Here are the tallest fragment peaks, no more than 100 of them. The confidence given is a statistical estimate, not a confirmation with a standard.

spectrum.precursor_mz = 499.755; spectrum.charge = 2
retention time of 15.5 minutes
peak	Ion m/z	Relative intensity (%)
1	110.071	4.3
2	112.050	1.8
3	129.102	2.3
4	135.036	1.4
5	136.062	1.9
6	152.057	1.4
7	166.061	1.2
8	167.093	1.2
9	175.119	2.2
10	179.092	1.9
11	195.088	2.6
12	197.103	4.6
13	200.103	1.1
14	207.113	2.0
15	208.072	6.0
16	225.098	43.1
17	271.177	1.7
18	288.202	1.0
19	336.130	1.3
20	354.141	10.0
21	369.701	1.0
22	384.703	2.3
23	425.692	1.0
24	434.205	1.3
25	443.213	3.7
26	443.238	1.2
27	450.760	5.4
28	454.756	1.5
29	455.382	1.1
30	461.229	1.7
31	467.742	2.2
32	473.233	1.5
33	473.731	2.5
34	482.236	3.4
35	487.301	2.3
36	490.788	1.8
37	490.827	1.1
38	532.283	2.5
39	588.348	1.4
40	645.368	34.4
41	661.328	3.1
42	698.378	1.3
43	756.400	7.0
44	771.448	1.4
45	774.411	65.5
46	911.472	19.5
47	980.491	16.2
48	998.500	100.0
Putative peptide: SHEGTAQRL
Assignment confidence: 0.99
Next best: none
Mods: none
Elemental formula: C40H67N15O15
Explained intensity: 79%
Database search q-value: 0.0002
Protein: Envoplakin (EVPL, Q92817)
Position in protein: 568-576
Organism: Homo sapiens
Observed mass: 997.495 Da
Peak annotations:
288.202 y2+
487.301 y4+
588.348 y5+
645.368 y6+
774.411 y7+
911.472 y8+
225.098 b2+
354.141 b3+
434.205 b8++
271.177 y2-NH3+
756.400 y7-H2O+
336.130 b3-H2O+
425.692 b8-NH3++
197.103 a2+
998.500 prec+
200.103 internal AQ
110.071 immonium H

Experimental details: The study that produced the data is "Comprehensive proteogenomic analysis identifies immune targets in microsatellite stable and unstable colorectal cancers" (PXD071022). The sample material stems from Homo sapiens. Recorded for this sample: material: primary tumor tissue (colon); clinical group: colorectal adenocarcinoma; extract: HLA class I peptides (W6/32 immunoprecipitation). There was no protease digestion in this experiment. Data acquired on Orbitrap Ascend.